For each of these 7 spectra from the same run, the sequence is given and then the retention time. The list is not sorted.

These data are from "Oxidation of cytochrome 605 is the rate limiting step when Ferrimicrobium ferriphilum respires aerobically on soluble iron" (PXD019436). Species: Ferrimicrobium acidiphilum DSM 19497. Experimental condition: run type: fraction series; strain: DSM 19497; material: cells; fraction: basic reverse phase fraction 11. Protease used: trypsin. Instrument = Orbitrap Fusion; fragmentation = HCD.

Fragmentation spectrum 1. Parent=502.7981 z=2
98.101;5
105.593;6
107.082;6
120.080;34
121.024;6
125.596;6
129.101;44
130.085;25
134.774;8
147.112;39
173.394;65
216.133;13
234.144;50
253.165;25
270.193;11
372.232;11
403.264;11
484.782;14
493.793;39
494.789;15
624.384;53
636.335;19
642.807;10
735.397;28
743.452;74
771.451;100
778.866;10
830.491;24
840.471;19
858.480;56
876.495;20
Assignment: IRVPTGFSK
ID confidence: very high
Identified fragments: 147.112 -> y1; 234.144 -> y2; 636.335 -> y6; 735.397 -> y7; 270.193 -> b2; 624.384 -> b6; 771.451 -> b7; 858.480 -> b8; 129.101 -> y1-18; 130.085 -> y1-17; 216.133 -> y2-18; 253.165 -> b2-17; 840.471 -> b8-18; 743.452 -> a7; 830.491 -> a8; 493.793 -> precursor-18(2+); 120.080 -> immonium F
Recorded at 22.9 min

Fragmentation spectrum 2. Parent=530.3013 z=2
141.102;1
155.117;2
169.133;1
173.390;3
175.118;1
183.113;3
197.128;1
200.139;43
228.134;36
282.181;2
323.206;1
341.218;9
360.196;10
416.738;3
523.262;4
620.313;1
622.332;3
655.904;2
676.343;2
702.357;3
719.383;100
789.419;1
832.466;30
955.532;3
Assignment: NIIPVNSFR
ID confidence: very high
Identified fragments: 175.118 -> y1; 523.262 -> y4; 622.332 -> y5; 719.383 -> y6; 360.196 -> y6(2+); 832.466 -> y7; 416.738 -> y7(2+); 228.134 -> b2; 341.218 -> b3; 702.357 -> y6-17; 323.206 -> b3-18; 200.139 -> a2; 169.133 -> int PV-28; 197.128 -> int PV
Recorded at 30.0 min

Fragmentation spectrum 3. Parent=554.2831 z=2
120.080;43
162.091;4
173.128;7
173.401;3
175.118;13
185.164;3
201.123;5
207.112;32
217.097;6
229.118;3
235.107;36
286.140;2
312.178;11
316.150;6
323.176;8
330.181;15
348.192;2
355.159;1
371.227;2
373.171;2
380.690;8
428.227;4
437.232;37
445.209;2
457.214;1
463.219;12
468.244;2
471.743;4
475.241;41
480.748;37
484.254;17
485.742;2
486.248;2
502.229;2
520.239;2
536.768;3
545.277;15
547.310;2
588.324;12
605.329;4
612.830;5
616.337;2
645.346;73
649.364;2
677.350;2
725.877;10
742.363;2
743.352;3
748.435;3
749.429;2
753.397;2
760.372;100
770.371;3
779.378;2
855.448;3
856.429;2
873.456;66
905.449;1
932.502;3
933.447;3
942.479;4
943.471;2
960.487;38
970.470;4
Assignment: FSLDGIYHR
ID confidence: very high
Identified fragments: 175.118 -> y1; 312.178 -> y2; 475.241 -> y3; 588.324 -> y4; 645.346 -> y5; 323.176 -> y5(2+); 760.372 -> y6; 380.690 -> y6(2+); 873.456 -> y7; 437.232 -> y7(2+); 960.487 -> y8; 480.748 -> y8(2+); 235.107 -> b2; 348.192 -> b3; 463.219 -> b4; 520.239 -> b5; 933.447 -> b8; 742.363 -> y6-18; 743.352 -> y6-17; 855.448 -> y7-18; 856.429 -> y7-17; 428.227 -> y7-18(2+); 942.479 -> y8-18; 943.471 -> y8-17; 471.743 -> y8-18(2+); 217.097 -> b2-18; 330.181 -> b3-18; 445.209 -> b4-18; 502.229 -> b5-18; 207.112 -> a2; 905.449 -> a8; 545.277 -> precursor-18(2+); 173.128 -> int SL-28; 201.123 -> int SL; 229.118 -> int LD; 286.140 -> int LDG; 316.150 -> int SLD; 373.171 -> int SLDG; 120.080 -> immonium F
Recorded at 29.1 min

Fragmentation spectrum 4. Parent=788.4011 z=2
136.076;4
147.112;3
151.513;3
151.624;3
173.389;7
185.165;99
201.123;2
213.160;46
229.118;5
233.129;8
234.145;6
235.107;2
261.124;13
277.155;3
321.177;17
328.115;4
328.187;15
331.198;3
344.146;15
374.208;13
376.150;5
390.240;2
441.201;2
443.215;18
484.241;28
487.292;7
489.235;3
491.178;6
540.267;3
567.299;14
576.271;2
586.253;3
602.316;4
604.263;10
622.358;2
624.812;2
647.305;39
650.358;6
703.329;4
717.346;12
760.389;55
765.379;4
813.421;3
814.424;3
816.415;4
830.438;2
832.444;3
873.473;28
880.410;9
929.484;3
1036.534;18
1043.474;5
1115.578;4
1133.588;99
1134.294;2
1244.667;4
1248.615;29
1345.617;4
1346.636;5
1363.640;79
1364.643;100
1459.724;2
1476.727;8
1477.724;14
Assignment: VLDDPYILYYSSK
ID confidence: very high
Identified fragments: 147.112 -> y1; 234.145 -> y2; 321.177 -> y3; 484.241 -> y4; 647.305 -> y5; 760.389 -> y6; 873.473 -> y7; 1036.534 -> y8; 1133.588 -> y9; 567.299 -> y9(2+); 1248.615 -> y10; 624.812 -> y10(2+); 1363.640 -> y11; 1476.727 -> y12; 213.160 -> b2; 328.187 -> b3; 443.215 -> b4; 540.267 -> b5; 703.329 -> b6; 816.415 -> b7; 1115.578 -> y9-18; 185.165 -> a2; 201.123 -> int LD-28; 229.118 -> int LD; 233.129 -> int PY-28; 261.124 -> int PY; 277.155 -> int YI; 328.115 -> int DDP; 344.146 -> int LDD; 374.208 -> int PYI; 376.150 -> int DPY; 390.240 -> int YIL; 441.201 -> int LDDP; 487.292 -> int PYIL; 489.235 -> int DPYI; 491.178 -> int DDPY; 650.358 -> int PYILY; 813.421 -> int PYILYY; 136.076 -> immonium Y; 814.424 -> int PYILYY iso1; 1364.643 -> y11 iso1; 1477.724 -> y12 iso1
Recorded at 36.0 min

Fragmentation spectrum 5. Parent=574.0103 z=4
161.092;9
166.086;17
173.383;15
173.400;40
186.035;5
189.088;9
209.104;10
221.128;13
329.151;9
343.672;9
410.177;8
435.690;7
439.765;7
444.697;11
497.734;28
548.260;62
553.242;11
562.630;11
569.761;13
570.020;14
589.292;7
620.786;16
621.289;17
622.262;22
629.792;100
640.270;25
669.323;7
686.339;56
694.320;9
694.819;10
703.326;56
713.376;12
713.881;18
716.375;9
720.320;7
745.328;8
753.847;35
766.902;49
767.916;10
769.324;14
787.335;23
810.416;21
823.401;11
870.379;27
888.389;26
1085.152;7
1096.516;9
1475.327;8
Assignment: AHNTESFTFYTGNHPHNYR
ID confidence: very high
Identified fragments: 589.292 -> y4; 686.339 -> y5; 343.672 -> y5(2+); 823.401 -> y6; 497.734 -> y8(2+); 548.260 -> y9(2+); 629.792 -> y10(2+); 703.326 -> y11(2+); 753.847 -> y12(2+); 209.104 -> b2; 553.242 -> b5; 640.270 -> b6; 787.335 -> b7; 888.389 -> b8; 444.697 -> b8(2+); 669.323 -> y5-17; 620.786 -> y10-18(2+); 694.320 -> y11-18(2+); 694.819 -> y11-17(2+); 745.328 -> y12-17(2+); 622.262 -> b6-18; 769.324 -> b7-18; 870.379 -> b8-18; 435.690 -> b8-18(2+); 569.761 -> precursor-17(4+); 410.177 -> int TGNH; 621.289 -> y10-18(2+) iso1
Recorded at 22.4 min

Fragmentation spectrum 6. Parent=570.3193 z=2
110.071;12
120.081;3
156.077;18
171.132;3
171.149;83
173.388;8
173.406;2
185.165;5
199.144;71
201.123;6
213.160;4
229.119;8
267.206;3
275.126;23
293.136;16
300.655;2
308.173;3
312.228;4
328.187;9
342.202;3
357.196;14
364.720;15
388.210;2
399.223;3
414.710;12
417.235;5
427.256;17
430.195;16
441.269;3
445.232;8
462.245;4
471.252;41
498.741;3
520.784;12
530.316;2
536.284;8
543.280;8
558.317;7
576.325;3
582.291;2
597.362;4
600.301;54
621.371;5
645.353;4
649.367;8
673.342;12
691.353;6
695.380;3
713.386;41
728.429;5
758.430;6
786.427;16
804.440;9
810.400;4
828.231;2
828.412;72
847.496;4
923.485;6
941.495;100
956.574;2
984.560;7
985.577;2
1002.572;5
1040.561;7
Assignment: VVIDIGLHHH
ID confidence: very high
Identified fragments: 156.077 -> y1; 293.136 -> y2; 430.195 -> y3; 543.280 -> y4; 600.301 -> y5; 300.655 -> y5(2+); 713.386 -> y6; 357.196 -> y6(2+); 828.412 -> y7; 414.710 -> y7(2+); 941.495 -> y8; 471.252 -> y8(2+); 1040.561 -> y9; 520.784 -> y9(2+); 199.144 -> b2; 312.228 -> b3; 427.256 -> b4; 597.362 -> b6; 847.496 -> b8; 984.560 -> b9; 275.126 -> y2-18; 810.400 -> y7-18; 923.485 -> y8-18; 462.245 -> y8-18(2+); 171.149 -> a2; 956.574 -> a9; 185.165 -> int VI-28; 201.123 -> int ID-28; 213.160 -> int VI; 229.119 -> int ID; 308.173 -> int GLH; 328.187 -> int VID; 342.202 -> int IDI; 388.210 -> int LHH; 399.223 -> int IDIG; 441.269 -> int VIDI; 445.232 -> int GLHH; 110.071 -> immonium H
Recorded at 24.0 min

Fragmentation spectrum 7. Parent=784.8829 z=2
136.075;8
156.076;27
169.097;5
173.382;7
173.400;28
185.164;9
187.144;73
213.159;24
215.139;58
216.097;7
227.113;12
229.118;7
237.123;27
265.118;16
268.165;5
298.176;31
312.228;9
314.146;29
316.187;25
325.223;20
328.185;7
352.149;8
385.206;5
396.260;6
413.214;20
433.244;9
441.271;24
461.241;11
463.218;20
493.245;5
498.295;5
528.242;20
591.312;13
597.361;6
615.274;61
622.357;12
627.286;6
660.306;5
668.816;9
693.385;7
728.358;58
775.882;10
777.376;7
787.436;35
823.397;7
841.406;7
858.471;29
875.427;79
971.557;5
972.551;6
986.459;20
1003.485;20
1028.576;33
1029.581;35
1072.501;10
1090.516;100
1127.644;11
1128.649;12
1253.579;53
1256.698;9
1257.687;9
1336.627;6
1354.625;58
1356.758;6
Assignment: TLTYSQFLSDVSAH
ID confidence: very high
Identified fragments: 156.076 -> y1; 227.113 -> y2; 314.146 -> y3; 413.214 -> y4; 528.242 -> y5; 615.274 -> y6; 728.358 -> y7; 875.427 -> y8; 1003.485 -> y9; 1090.516 -> y10; 1253.579 -> y11; 1354.625 -> y12; 215.139 -> b2; 316.187 -> b3; 841.406 -> b7; 986.459 -> y9-17; 493.245 -> y9-18(2+); 1072.501 -> y10-18; 1336.627 -> y12-18; 668.816 -> y12-18(2+); 298.176 -> b3-18; 461.241 -> b4-18; 823.397 -> b7-18; 187.144 -> a2; 775.882 -> precursor-18(2+); 216.097 -> int SQ; 237.123 -> int TY-28; 265.118 -> int TY; 352.149 -> int TYS; 463.218 -> int FLSD; 136.075 -> immonium Y
Recorded at 37.9 min